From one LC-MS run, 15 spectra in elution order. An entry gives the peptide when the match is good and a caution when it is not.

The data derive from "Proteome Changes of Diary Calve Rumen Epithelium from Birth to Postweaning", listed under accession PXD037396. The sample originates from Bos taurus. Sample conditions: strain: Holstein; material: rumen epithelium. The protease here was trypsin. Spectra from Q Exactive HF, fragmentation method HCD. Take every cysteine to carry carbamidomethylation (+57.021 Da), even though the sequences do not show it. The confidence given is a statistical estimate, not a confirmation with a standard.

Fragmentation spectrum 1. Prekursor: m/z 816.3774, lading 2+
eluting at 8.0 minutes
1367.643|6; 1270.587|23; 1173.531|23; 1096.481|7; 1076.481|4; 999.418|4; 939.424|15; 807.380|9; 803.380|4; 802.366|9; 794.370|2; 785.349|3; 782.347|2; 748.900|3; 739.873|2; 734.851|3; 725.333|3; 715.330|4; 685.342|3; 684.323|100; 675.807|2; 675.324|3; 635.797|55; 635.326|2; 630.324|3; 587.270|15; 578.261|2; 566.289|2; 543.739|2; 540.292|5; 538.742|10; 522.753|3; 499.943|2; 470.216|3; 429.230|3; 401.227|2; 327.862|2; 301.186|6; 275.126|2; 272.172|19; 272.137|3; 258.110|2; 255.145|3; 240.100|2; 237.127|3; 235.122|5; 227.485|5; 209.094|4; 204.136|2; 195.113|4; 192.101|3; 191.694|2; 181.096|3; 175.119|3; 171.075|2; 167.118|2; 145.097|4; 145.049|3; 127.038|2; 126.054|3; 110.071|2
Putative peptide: YTPPPHHSGQEEPR
Confidence: 99%
Calculated monoisotopic mass: 1630.7488 Da
Explained intensity: 75%
Protein match: NADH dehydrogenase [ubiquinone] iron-sulfur protein 5 (NDUFS5, Q02379)
Peak labels: imm H at 110.071, int. PP-28 at 167.118, y1 at 175.119, int. PP at 195.113, y2-17 at 255.145, y2 at 272.172, int. HH at 275.126, y8^2+ at 470.216, y9^2+ at 538.742, y10-18^2+ at 578.261, y10^2+ at 587.270, y11^2+ at 635.797, b6-18 at 675.324, y12-17^2+ at 675.807, y12^2+ at 684.323, y6 at 715.330, y13^2+ at 734.851, y7-17 at 785.349, y7 at 802.366, parent-18^2+ at 807.380, y8 at 939.424, y9 at 1076.481, y10 at 1173.531, y11 at 1270.587, y12 at 1367.643

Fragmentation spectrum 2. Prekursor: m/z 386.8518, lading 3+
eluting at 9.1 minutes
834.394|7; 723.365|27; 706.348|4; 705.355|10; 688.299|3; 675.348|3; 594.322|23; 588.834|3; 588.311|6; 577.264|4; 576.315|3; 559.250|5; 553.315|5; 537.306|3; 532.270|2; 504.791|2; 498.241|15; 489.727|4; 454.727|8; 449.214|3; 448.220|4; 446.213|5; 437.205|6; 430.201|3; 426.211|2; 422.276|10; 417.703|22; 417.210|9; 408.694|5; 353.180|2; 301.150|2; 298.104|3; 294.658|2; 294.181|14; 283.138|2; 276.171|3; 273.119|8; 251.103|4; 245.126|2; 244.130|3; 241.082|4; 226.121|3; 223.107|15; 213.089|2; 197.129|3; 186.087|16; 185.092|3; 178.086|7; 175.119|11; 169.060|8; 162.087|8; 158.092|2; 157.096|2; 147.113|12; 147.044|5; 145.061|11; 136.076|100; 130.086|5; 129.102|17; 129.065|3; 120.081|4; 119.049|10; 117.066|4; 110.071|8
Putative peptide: YSGQEGDKFK
Confidence: 99%
Calculated monoisotopic mass: 1157.5353 Da
Explained intensity: 73%
Protein match: Protein S100-A2 (S100A2, P10462)
Peak labels: int. SG-28 at 117.066, imm F at 120.081, y1-18 at 129.102, y1-17 at 130.086, imm Y at 136.076, int. SG at 145.061, y1 at 147.113, int. GQ-28 at 158.092, int. GQ at 186.087, a2 at 223.107, int. DK at 244.130, b2 at 251.103, int. SGQ at 273.119, y2-18 at 276.171, y2 at 294.181, int. GDK at 301.150, y6-18^2+ at 353.180, y7-18^2+ at 417.210, y7-17^2+ at 417.703, y3 at 422.276, y7^2+ at 426.211, y8-17^2+ at 446.213, int. GDKF at 448.220, y8^2+ at 454.727, y9-17^2+ at 489.727, y9^2+ at 498.241, y4 at 537.306, y5-18 at 576.315, y5 at 594.322, y6-18 at 705.355, y6-17 at 706.348, y6 at 723.365, y7-17 at 834.394

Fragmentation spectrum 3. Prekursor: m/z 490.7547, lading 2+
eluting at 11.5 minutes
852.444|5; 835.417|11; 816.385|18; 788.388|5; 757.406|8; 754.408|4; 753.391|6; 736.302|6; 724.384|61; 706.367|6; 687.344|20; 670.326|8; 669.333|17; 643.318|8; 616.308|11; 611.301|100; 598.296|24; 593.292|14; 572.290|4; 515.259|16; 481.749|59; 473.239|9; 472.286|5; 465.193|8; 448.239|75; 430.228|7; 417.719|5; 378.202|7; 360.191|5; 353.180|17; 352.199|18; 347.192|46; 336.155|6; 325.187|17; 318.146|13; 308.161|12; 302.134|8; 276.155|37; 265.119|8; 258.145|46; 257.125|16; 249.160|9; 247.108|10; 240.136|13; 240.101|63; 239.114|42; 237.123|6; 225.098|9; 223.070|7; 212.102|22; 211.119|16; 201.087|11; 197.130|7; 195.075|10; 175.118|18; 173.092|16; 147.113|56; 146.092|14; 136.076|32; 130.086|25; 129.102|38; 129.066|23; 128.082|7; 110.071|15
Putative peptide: QQIYTAEK
Confidence: 99%
Calculated monoisotopic mass: 979.4975 Da
Explained intensity: 76%
Protein match: Desmoplakin (DSP, E1BKT9)
Peak labels: y1-18 at 129.102, y1-17 at 130.086, imm Y at 136.076, y1 at 147.113, int. TA at 173.092, int. AE at 201.087, int. YT-28 at 237.123, b2-18 at 239.114, b2-17 at 240.101, int. YT-18 at 247.108, b2 at 257.125, y2-18 at 258.145, int. YT at 265.119, y2 at 276.155, int. TAE at 302.134, int. YTA-18 at 318.146, int. YTA at 336.155, y3 at 347.192, b3-18 at 352.199, b3-17 at 353.180, int. IYT-18 at 360.191, int. IYT at 378.202, y7-18^2+ at 417.719, y4-18 at 430.228, y4 at 448.239, int. YTAE at 465.193, parent-18^2+ at 481.749, b4-18 at 515.259, y5-18 at 593.292, y5 at 611.301, b5-18 at 616.308, b6-18 at 687.344, y6-18 at 706.367, y6 at 724.384, b7-18 at 816.385, y7-17 at 835.417, y7 at 852.444

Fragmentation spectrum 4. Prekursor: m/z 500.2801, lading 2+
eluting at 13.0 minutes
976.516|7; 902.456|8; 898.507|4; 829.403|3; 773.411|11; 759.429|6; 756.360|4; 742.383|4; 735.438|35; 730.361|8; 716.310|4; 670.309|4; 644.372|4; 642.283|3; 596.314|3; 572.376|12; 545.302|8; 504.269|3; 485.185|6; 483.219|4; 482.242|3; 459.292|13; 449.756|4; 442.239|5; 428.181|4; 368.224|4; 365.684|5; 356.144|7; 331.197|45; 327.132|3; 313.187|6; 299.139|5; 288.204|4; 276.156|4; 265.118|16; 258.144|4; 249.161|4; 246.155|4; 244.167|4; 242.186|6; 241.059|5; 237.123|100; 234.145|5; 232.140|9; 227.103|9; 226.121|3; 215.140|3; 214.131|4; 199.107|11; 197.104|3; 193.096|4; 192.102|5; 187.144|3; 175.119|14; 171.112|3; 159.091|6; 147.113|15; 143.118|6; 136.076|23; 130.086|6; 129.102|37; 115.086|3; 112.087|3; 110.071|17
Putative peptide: TYYLKPSK
Confidence: 99%
Calculated monoisotopic mass: 998.5437 Da
Explained intensity: 58%
Protein match: Nipsnap homolog 3A (NIPSNAP3A, G3X6L8)
Peak labels: y1-18 at 129.102, y1-17 at 130.086, imm Y at 136.076, y1 at 147.113, y2 at 234.145, a2 at 237.123, int. LK at 242.186, b2 at 265.118, int. YY-28 at 299.139, y3-18 at 313.187, int. YY at 327.132, y3 at 331.197, y6^2+ at 368.224, b3 at 428.181, y7^2+ at 449.756, y4 at 459.292, y5 at 572.376, y6 at 735.438, y7 at 898.507

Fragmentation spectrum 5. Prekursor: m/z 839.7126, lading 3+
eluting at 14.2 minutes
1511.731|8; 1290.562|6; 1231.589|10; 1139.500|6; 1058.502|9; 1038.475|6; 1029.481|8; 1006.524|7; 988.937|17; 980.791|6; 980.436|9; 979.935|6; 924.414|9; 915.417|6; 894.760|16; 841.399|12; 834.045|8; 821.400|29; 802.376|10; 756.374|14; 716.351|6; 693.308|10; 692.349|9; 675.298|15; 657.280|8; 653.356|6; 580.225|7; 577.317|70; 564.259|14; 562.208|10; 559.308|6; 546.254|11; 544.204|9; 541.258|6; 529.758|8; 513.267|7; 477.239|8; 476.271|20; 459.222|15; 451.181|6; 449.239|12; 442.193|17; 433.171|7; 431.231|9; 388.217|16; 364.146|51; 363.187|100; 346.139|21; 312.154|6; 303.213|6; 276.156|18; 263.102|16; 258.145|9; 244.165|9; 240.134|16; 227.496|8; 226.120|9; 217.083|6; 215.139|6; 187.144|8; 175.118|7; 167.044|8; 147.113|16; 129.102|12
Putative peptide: (-17.03)-QKSDVEEDGDTVSQEEDDRKPK
Confidence: 90%
Calculated monoisotopic mass: 2516.1150 Da
Explained intensity: 20%
Protein match: Calnexin (CANX, A7Z066)
Peak labels: y1-18 at 129.102, y1 at 147.113, b2 at 240.134, y2 at 244.165, b4 at 442.193, a5 at 513.267, b5 at 541.258, y12^2+ at 716.351, y14^2+ at 802.376, y16-18^2+ at 915.417, y16^2+ at 924.414, y17-18^2+ at 979.935, y17-18^2+ isotope at 980.436, y17^2+ at 988.937, y18^2+ at 1038.475, y20^2+ at 1139.500, y10 at 1231.589

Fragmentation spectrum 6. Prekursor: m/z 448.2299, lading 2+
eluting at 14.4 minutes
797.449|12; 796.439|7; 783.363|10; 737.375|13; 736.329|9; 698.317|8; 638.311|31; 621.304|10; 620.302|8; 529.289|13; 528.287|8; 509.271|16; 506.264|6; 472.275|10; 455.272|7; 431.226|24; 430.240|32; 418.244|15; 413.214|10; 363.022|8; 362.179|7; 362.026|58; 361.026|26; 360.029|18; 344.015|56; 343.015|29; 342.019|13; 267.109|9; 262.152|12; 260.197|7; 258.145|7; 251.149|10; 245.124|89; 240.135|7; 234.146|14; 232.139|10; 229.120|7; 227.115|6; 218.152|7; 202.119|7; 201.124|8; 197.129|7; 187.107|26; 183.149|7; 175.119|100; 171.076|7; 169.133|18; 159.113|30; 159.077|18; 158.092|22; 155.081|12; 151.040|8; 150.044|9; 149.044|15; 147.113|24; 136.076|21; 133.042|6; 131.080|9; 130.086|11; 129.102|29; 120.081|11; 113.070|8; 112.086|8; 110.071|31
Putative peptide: ASVESGFAK
Confidence: 99%
Calculated monoisotopic mass: 894.4447 Da
Explained intensity: 18%
Protein match: Ferroptosis suppressor protein 1 (AIFM2, A5PJM4)
Peak labels: imm F at 120.081, y1-18 at 129.102, y1-17 at 130.086, a2 at 131.080, y1 at 147.113, b2 at 159.077, y2-17 at 201.124, y2 at 218.152, b3-18 at 240.135, b3 at 258.145, y5 at 509.271, y6-18 at 620.302, y6 at 638.311, y7 at 737.375

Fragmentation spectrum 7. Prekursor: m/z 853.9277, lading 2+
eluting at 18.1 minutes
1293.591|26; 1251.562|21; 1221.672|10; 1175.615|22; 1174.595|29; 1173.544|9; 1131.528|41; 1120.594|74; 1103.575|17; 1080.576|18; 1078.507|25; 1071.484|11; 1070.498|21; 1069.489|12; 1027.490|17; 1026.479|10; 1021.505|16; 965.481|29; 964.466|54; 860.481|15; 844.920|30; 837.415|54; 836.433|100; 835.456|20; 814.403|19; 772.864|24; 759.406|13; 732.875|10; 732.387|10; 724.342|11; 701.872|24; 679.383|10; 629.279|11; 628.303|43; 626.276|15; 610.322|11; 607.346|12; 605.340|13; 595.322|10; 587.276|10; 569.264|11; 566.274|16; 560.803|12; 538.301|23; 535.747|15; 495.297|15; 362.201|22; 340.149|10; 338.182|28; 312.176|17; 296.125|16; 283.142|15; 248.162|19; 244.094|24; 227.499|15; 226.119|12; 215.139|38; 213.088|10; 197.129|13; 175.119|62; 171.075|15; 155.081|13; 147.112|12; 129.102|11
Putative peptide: EIDQTPYKQEINTK
Confidence: 99%
Calculated monoisotopic mass: 1705.8523 Da
Explained intensity: 23%
Peak labels: y1-18 at 129.102, y1 at 147.112, a2 at 215.139, y2 at 248.162, b3-18 at 340.149, y3 at 362.201, y9^2+ at 560.803, b5-18 at 569.264, b5 at 587.276, y6 at 732.387, y12^2+ at 732.875, int. PYKQEI at 759.406, parent-18^2+ at 844.920, y7 at 860.481, y9-17 at 1103.575, y9 at 1120.594

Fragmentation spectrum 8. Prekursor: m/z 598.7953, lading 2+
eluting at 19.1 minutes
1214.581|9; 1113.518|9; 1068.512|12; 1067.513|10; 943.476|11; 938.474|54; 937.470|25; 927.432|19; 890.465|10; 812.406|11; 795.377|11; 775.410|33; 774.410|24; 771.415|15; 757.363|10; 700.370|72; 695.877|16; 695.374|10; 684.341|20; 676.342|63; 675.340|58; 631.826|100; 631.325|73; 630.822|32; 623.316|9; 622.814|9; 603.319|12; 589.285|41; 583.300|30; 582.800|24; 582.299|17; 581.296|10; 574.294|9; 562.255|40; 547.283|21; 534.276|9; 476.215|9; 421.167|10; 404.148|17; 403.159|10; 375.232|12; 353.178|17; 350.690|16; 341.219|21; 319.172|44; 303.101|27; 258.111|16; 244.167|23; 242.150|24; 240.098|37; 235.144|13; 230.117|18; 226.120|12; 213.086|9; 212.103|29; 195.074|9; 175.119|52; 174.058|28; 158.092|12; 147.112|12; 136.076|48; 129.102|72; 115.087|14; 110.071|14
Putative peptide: KDVDIAYMNK
Confidence: 55%
Also possible: another sequence or form - 45%
Peak labels: y1-18 at 129.102, imm Y at 136.076, y1 at 147.112, b2-18 at 226.120, y9 at 1068.512

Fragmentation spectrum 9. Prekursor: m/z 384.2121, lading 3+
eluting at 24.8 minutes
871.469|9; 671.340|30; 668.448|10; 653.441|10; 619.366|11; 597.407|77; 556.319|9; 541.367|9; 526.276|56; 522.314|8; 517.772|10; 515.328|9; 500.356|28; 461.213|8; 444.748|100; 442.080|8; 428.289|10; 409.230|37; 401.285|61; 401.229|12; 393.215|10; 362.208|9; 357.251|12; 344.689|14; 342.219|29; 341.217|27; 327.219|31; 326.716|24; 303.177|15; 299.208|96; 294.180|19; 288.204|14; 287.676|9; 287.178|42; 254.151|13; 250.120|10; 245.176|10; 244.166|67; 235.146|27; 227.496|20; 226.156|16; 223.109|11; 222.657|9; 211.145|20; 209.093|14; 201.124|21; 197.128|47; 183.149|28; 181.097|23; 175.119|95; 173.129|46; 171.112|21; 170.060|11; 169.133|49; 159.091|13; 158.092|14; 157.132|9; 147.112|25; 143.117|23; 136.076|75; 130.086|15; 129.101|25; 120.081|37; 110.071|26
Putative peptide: VYSLDEIRR
Confidence: 99%
Calculated monoisotopic mass: 1149.6142 Da
Explained intensity: 30%
Protein match: DNA replication licensing factor MCM6 (MCM6, Q2KIZ8)
Peak labels: imm Y at 136.076, y1-17 at 158.092, y1 at 175.119, y3^2+ at 222.657, a2 at 235.146, y4^2+ at 287.178, y5^2+ at 344.689, y6^2+ at 401.229, y7^2+ at 444.748, y8-17^2+ at 517.772, y8^2+ at 526.276, y4-17 at 556.319, y5-17 at 671.340, y7-17 at 871.469

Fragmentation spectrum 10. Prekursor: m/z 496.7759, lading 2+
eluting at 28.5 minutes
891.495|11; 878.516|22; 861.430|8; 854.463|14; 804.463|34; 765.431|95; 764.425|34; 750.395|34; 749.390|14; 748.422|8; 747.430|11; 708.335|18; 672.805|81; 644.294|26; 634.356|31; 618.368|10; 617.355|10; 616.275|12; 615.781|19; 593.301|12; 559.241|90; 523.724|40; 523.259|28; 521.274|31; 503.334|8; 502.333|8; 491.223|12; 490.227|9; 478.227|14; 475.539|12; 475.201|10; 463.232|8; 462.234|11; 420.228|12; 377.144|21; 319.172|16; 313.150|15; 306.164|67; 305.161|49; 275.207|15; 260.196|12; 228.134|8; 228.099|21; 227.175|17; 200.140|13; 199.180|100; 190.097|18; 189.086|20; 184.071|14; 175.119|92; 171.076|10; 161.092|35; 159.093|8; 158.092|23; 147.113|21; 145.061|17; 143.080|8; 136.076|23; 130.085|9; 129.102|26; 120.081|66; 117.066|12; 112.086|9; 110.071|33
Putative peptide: TSGLITCLK
Confidence: 99%
Calculated monoisotopic mass: 991.5372 Da
Explained intensity: 17%
Protein match: Complement factor H (CFH, Q28085)
Peak labels: y1-18 at 129.102, y1-17 at 130.085, y1 at 147.113, a2 at 161.092, b2-18 at 171.076, b2 at 189.086, b3-18 at 228.099, y2 at 260.196, y3 at 420.228, y4 at 521.274, y5 at 634.356, y7 at 804.463, y8 at 891.495

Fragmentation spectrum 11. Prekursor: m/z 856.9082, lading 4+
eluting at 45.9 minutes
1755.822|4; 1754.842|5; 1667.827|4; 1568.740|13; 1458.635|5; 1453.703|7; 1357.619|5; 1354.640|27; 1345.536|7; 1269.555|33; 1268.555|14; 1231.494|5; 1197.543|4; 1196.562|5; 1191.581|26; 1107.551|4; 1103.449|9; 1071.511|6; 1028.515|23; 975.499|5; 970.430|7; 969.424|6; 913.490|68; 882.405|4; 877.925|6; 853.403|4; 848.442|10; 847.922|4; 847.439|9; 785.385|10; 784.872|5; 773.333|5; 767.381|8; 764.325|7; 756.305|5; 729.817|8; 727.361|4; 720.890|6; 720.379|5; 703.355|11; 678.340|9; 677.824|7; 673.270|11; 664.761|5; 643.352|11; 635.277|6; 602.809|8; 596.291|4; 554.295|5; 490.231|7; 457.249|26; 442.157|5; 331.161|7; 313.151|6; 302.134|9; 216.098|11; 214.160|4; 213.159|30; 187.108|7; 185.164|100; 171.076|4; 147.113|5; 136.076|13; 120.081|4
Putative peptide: VITNFNSAHDTDQNLSVDVYYDPLGRPMDK
Confidence: 90%
Calculated monoisotopic mass: 3423.6041 Da
Explained intensity: 62%
Protein match: Protein-glutamine gamma-glutamyltransferase E (TGM3, A6QP57)
Peak labels: imm F at 120.081, imm Y at 136.076, y1 at 147.113, a2 at 185.164, int. SV at 187.108, b2 at 213.159, int. TN at 216.098, int. SVD at 302.134, int. YYD at 442.157, y8^2+ at 457.249, y4 at 490.231, y10^2+ at 596.291, y11^2+ at 677.824, y6 at 703.355, y12^2+ at 727.361, y13^2+ at 784.872, b8 at 847.439, b8 isotope at 848.442, y15^2+ at 877.925, y8 at 913.490, y9 at 1028.515, y10 at 1191.581, y11 at 1354.640, y12 at 1453.703, y13 at 1568.740, y15 at 1754.842

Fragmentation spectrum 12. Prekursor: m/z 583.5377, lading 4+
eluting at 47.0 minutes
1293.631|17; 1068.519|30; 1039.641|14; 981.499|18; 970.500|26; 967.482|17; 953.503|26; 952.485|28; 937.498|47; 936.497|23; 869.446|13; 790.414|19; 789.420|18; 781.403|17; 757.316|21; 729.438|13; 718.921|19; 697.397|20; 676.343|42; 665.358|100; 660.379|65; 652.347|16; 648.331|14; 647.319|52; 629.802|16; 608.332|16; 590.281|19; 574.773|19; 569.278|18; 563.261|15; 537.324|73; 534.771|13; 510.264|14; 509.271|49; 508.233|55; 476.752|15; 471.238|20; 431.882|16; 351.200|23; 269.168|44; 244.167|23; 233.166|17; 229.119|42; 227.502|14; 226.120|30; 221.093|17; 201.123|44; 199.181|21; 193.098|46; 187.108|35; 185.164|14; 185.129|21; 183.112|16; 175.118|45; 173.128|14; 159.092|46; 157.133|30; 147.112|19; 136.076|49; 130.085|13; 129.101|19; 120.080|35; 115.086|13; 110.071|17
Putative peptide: GYIWNYGALPQTWEDPHRK
Confidence: 90%
Calculated monoisotopic mass: 2330.1232 Da
Explained intensity: 33%
Protein match: inorganic diphosphatase (PPA2, A0A3Q1LXA8)
Peak labels: imm H at 110.071, y1-18 at 129.101, y1-17 at 130.085, imm Y at 136.076, y1 at 147.112, imm W at 159.092, a2 at 193.098, b2 at 221.093, y4^2+ at 269.168, y10^3+ at 431.882, y8^2+ at 534.771, y4 at 537.324, y18^4+ at 569.278, y9-17^2+ at 590.281, y10^2+ at 647.319, y5 at 652.347, int. PQTWED at 757.316, y6 at 781.403, y7 at 967.482, y8 at 1068.519, y10 at 1293.631

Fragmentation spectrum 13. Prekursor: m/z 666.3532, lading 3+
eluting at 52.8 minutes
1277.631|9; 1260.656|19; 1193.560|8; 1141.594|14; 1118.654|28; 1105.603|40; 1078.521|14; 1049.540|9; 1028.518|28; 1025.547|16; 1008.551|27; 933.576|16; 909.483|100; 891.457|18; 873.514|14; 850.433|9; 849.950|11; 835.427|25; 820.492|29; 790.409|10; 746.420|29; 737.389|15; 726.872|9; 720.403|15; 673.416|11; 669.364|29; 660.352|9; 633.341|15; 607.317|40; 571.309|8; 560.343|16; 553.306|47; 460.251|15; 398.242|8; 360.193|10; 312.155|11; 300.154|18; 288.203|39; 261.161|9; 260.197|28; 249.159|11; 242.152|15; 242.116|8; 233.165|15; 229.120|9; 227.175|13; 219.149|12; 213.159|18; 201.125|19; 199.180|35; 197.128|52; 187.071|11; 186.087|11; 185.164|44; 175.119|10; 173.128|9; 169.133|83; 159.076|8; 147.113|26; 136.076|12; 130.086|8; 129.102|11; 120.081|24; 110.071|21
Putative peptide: ASTVGAHLPASGLDIFGDLR
Confidence: 90%
Calculated monoisotopic mass: 1996.0378 Da
Explained intensity: 21%
Protein match: Signal peptidase complex catalytic subunit SEC11 (SEC11C, A0AAA9T6A1)
Peak labels: imm H at 110.071, imm F at 120.081, b2 at 159.076, y1 at 175.119, b3-18 at 242.116, y2 at 288.203, b8-18^2+ at 360.193, y4 at 460.251, y5 at 607.317, parent-18^3+ at 660.352, y6 at 720.403, b8 at 737.389, y7 at 835.427, b12 at 1049.540, y12 at 1260.656, b14 at 1277.631
Apparently also in the isolation window: LLPVYLNCVLK, 2+, precursor 666.39. Ions: y1 at 147.113, b2 at 227.175, y2 at 260.197, y5 at 633.341, y6 at 746.420, y7 at 909.483, y8 at 1008.551, y9 at 1105.603

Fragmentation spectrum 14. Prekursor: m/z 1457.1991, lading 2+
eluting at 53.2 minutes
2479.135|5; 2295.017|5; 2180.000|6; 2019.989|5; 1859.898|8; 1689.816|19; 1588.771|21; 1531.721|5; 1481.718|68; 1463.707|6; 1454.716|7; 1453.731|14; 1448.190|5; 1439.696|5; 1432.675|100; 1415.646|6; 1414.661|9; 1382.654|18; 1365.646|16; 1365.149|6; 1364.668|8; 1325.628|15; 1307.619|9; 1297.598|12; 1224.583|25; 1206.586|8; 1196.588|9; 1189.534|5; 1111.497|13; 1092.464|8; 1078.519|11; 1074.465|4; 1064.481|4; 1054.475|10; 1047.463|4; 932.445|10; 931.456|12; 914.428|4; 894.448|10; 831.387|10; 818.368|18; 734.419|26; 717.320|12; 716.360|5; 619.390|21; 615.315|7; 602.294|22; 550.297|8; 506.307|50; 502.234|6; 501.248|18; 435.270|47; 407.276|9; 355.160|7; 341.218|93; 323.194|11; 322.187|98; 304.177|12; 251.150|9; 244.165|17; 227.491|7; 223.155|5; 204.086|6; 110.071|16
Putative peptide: AIHIALDCCGLTGVPEQFLTDTCPPK
Confidence: 99%
Calculated monoisotopic mass: 2912.3871 Da
Explained intensity: 88%
Protein match: CD9 antigen (CD9, P30932)
Peak labels: imm H at 110.071, int. IH-28 at 223.155, y2 at 244.165, int. IH at 251.150, b3-18 at 304.177, b3 at 322.187, y3 at 341.218, int. PEQ at 355.160, a4 at 407.276, b4 at 435.270, y4 at 501.248, b5 at 506.307, y5 at 602.294, int. PEQFL at 615.315, b6 at 619.390, int. PEQFLT at 716.360, y6 at 717.320, b7 at 734.419, y7 at 818.368, b8 at 894.448, y8-17 at 914.428, y8 at 931.456, b9 at 1054.475, y9 at 1078.519, b10 at 1111.497, a11 at 1196.588, y10 at 1206.586, b11 at 1224.583, b12-18 at 1307.619, b12 at 1325.628, y24^2+ at 1365.149, y24^2+ isotope at 1365.646, b13 at 1382.654, y12-18 at 1414.661, y12-17 at 1415.646, y12 at 1432.675, parent-18^2+ at 1448.190, a14 at 1453.731, b14-18 at 1463.707, b14 at 1481.718, y14 at 1588.771, y15 at 1689.816, y17 at 1859.898, y19 at 2180.000, y20 at 2295.017, y22 at 2479.135

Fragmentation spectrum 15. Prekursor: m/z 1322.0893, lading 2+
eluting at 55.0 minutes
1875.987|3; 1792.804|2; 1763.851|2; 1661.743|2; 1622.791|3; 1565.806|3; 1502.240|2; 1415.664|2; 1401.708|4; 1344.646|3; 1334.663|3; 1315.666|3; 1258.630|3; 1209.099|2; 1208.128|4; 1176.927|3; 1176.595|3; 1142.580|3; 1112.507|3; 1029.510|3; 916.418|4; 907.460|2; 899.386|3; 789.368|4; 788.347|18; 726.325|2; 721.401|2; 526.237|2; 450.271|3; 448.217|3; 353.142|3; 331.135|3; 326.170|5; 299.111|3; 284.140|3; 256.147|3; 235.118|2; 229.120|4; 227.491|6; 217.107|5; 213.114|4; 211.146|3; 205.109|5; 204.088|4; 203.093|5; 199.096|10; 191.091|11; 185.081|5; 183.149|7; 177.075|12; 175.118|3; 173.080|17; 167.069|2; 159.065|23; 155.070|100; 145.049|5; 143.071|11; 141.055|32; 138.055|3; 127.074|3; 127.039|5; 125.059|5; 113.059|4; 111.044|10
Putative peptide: MFSSGIDLMDMASDLLQPAGDDSAR
Confidence: 90%
Calculated monoisotopic mass: 2642.1662 Da
Explained intensity: 11%
Protein match: Delta(3,5)-Delta(2,4)-dienoyl-CoA isomerase, mitochondrial (ECH1, Q3T172)
Peak labels: y1 at 175.118, y4 at 448.217, y8 at 788.347, y9-17 at 899.386, y9 at 916.418, y10 at 1029.510, y11 at 1142.580, y13 at 1344.646, y14 at 1415.664, y16 at 1661.743, y17 at 1792.804